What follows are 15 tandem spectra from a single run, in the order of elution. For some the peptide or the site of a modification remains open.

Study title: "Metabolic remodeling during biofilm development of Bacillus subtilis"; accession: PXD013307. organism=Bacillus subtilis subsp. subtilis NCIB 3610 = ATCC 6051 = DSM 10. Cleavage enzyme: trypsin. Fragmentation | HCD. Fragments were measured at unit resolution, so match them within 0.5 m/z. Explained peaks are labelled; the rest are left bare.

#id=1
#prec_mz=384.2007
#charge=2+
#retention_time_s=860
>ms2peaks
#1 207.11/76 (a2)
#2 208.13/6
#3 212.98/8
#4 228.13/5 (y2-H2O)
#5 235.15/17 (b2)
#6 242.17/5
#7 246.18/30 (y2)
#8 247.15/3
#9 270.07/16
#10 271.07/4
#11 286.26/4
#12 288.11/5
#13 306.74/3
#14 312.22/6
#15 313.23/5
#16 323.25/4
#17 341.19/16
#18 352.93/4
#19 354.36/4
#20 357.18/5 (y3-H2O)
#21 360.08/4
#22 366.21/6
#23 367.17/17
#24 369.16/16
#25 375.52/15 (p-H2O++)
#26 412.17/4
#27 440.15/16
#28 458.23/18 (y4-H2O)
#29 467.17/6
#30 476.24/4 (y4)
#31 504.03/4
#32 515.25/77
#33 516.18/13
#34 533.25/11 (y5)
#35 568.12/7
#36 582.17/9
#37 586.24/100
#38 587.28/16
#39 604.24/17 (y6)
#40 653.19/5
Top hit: YAGTEVK
ID confidence: 0.90
Theoretical neutral mass: 766.3861 Da; Precursor error: +0.9 ppm; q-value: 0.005; Order taken from the database: T4-E5, V6-K7

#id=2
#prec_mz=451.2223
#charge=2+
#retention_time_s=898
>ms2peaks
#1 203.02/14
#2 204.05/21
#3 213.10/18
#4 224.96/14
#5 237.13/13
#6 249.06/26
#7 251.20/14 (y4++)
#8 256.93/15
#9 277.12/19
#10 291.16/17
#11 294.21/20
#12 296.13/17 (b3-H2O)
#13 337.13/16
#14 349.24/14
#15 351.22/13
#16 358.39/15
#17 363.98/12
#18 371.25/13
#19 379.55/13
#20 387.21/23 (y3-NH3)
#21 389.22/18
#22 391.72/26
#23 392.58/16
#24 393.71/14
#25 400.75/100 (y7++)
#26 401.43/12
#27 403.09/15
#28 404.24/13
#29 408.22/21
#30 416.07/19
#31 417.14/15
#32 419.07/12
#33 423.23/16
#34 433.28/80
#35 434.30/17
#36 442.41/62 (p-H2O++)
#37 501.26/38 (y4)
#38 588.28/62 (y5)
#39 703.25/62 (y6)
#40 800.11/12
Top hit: TPDSPTQR
ID confidence: 0.85
Lower-ranked matches: anything else (0.15)
Theoretical neutral mass: 900.4301 Da; Precursor error: -0.1 ppm; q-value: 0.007; Order taken from the database: P5-R8

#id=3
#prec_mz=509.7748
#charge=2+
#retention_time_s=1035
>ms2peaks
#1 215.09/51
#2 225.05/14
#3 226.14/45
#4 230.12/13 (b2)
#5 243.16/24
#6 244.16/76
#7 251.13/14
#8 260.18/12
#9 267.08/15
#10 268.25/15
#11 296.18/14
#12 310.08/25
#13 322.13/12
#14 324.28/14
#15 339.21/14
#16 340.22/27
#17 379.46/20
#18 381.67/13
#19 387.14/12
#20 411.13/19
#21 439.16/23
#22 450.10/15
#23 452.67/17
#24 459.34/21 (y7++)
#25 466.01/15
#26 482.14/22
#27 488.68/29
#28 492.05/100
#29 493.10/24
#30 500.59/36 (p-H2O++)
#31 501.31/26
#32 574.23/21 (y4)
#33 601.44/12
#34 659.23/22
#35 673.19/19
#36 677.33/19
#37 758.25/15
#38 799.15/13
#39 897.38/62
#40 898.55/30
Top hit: TKTNNERR
ID confidence: 0.40
Lower-ranked matches: anything else (0.60)

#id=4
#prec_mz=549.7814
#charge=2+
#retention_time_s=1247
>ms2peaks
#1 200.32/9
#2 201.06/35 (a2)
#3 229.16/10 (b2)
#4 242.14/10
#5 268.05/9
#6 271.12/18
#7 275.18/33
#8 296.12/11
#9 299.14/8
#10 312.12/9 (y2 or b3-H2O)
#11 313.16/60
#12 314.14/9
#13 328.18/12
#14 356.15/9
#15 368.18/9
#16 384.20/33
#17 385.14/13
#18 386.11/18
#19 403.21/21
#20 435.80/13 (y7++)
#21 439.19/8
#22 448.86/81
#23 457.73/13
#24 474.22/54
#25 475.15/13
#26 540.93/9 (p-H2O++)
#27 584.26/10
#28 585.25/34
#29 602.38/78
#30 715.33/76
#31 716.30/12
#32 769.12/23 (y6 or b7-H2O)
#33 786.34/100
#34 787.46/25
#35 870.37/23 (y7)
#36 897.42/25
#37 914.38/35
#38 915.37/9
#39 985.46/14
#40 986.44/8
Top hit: DITSEQLHR
ID confidence: 0.30
Lower-ranked matches: anything else (0.70)

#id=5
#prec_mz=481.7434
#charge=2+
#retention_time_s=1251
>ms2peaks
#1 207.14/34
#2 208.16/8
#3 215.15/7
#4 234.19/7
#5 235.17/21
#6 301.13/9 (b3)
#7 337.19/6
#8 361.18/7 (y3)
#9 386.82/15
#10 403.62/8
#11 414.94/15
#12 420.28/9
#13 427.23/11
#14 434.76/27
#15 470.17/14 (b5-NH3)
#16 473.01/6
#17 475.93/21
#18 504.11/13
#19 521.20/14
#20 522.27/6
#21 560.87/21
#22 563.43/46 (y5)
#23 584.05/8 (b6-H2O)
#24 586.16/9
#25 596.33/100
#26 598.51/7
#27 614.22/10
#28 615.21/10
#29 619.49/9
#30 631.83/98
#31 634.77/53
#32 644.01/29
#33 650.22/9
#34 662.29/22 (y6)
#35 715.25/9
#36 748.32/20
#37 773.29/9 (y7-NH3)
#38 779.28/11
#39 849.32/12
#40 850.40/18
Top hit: GDQVSDTLK
ID confidence: 0.85
Lower-ranked matches: anything else (0.15)
Theoretical neutral mass: 961.4716 Da; Precursor error: +0.6 ppm; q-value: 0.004; Order taken from the database: G1-Q3, S5-D6, T7-K9

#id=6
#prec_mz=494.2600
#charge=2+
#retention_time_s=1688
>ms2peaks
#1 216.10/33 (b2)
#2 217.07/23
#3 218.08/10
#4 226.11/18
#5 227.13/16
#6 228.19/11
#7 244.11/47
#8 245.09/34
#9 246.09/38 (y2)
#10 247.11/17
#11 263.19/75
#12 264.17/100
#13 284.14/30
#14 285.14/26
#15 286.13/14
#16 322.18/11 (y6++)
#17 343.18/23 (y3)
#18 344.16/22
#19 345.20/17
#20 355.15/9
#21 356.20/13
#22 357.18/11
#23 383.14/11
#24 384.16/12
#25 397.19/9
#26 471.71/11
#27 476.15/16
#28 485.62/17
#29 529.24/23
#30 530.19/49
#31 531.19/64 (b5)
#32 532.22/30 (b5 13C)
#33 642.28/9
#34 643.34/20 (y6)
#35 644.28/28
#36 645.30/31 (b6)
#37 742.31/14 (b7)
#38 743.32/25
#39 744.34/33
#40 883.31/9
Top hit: TNEVSNPVK
ID confidence: 0.35
Lower-ranked matches: anything else (0.65)

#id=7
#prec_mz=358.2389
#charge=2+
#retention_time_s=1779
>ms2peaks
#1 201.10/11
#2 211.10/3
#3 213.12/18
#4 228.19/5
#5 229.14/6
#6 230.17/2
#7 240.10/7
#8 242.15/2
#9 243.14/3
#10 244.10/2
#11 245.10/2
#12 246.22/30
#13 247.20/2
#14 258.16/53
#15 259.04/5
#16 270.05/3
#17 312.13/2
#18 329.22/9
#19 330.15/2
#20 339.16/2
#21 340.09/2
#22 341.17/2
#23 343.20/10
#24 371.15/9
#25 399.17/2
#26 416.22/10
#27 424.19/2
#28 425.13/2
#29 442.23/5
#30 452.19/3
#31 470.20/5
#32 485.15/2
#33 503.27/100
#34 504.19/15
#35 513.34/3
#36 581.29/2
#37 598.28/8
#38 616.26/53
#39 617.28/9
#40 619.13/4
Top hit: unassigned

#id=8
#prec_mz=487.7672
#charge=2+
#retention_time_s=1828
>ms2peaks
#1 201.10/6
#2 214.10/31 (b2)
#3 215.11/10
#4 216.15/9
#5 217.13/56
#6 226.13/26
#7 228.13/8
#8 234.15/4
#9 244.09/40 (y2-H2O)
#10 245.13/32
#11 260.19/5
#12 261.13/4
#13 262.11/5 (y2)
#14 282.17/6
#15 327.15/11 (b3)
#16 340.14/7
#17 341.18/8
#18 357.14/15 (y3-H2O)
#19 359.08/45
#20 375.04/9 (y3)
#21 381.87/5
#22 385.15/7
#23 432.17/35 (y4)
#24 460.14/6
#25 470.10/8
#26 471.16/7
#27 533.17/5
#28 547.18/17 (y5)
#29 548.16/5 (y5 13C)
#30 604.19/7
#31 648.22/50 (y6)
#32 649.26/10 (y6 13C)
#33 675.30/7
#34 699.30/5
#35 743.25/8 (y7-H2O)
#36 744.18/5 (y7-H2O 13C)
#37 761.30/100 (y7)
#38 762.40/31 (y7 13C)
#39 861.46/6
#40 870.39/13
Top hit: NVLTDGISR
ID confidence: 0.95
Theoretical neutral mass: 973.5193 Da; Precursor error: +0.6 ppm; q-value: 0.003; Order taken from the database: N1-V2, S8-R9

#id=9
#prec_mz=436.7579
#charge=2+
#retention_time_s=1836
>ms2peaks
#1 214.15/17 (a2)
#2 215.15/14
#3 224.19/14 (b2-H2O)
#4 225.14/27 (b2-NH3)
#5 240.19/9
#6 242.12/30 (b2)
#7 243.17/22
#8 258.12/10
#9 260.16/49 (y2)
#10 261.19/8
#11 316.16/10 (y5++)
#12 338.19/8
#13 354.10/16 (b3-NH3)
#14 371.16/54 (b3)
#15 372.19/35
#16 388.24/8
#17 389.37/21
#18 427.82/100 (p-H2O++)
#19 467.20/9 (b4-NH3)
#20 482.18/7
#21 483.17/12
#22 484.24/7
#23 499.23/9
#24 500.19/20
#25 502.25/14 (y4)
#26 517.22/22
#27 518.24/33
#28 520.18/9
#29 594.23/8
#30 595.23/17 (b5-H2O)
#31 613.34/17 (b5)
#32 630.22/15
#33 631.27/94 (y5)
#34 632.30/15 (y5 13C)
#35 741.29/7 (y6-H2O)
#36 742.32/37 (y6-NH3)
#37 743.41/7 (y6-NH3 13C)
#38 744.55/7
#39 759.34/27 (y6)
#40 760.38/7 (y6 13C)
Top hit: LQEIEIK
ID confidence: 0.85
Lower-ranked matches: anything else (0.15)
Theoretical neutral mass: 871.5015 Da; Precursor error: -0.3 ppm; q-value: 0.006; Order taken from the database: I4-E5, I6-K7

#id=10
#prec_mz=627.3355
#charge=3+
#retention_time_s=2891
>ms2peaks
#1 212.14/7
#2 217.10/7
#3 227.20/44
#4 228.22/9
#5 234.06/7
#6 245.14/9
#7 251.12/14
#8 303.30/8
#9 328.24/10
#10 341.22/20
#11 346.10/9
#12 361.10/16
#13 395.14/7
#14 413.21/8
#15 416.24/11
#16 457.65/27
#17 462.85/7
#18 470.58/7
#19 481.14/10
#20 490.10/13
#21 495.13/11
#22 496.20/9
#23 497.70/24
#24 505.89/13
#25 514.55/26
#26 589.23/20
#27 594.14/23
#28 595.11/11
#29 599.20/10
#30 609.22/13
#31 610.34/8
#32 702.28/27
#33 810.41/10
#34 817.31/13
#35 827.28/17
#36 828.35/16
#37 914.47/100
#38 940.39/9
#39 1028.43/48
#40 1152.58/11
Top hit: no reliable match

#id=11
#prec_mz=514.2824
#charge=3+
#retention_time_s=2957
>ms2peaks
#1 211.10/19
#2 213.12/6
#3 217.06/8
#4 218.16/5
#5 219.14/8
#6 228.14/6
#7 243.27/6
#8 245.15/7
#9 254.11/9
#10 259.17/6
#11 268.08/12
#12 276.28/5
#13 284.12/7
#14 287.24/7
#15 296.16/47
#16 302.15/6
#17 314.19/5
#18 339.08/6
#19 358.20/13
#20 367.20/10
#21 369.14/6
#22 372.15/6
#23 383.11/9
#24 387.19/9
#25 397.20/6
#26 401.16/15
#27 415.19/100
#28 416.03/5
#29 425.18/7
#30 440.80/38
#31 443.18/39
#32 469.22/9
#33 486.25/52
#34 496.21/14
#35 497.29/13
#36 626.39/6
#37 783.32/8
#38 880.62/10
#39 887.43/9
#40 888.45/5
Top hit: no reliable match

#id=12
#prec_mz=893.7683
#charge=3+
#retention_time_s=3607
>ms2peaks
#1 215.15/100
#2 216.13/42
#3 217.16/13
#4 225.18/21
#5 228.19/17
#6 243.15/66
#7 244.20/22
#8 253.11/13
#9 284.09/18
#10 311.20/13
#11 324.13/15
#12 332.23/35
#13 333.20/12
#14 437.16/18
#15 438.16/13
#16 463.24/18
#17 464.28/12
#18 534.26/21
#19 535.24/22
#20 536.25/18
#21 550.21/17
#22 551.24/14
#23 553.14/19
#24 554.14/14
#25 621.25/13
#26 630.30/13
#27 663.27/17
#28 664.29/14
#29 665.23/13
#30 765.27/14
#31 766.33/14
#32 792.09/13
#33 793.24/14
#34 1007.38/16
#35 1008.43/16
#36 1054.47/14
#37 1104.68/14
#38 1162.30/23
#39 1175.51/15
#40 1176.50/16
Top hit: unidentified

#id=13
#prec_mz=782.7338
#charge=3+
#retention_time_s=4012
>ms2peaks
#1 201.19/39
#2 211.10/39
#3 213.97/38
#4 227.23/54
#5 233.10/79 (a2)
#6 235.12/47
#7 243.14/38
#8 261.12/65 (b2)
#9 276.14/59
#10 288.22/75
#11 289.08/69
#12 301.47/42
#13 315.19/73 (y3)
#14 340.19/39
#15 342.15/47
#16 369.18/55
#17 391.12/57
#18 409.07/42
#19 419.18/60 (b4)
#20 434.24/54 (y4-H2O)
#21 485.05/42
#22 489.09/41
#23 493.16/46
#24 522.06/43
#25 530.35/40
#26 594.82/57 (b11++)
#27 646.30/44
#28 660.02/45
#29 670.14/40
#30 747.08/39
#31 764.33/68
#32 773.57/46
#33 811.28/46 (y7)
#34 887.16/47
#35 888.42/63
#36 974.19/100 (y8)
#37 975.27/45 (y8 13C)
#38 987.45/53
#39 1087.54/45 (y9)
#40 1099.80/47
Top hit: LFSALSQEQLAAIYDMIHPQA
ID confidence: 0.90
Theoretical neutral mass: 2345.1726 Da; Precursor error: +3.0 ppm; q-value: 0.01; Order taken from the database: L1-F2, S3-A4, L5-A11, D15-H18, P19-A21

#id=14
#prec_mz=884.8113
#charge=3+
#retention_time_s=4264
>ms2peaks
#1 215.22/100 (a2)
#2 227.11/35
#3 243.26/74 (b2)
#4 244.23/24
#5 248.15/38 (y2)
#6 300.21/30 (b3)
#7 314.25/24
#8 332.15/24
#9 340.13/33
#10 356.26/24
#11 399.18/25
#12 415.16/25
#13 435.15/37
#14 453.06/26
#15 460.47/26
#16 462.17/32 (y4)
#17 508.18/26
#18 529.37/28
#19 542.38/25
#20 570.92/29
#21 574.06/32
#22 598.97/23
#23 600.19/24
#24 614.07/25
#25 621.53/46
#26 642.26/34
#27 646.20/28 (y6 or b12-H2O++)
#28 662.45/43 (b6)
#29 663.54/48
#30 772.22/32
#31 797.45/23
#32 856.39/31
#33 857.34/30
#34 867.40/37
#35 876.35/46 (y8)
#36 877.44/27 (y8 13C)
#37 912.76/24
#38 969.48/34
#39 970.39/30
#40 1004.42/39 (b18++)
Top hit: LEGYQADLAHIPELLITELAVDTK
ID confidence: 0.65
Lower-ranked matches: anything else (0.35)

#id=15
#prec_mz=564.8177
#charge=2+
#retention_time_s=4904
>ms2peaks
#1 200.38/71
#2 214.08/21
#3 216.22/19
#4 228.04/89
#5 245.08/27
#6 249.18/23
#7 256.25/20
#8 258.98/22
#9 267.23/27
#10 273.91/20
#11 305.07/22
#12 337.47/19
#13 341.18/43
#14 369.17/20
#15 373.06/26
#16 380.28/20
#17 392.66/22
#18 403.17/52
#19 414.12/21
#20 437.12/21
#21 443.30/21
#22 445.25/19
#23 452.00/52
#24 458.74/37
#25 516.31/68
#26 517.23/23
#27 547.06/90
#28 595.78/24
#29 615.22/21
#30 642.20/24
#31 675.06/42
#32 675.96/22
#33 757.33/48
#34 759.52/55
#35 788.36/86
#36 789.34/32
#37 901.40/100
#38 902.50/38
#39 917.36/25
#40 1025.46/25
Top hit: not identified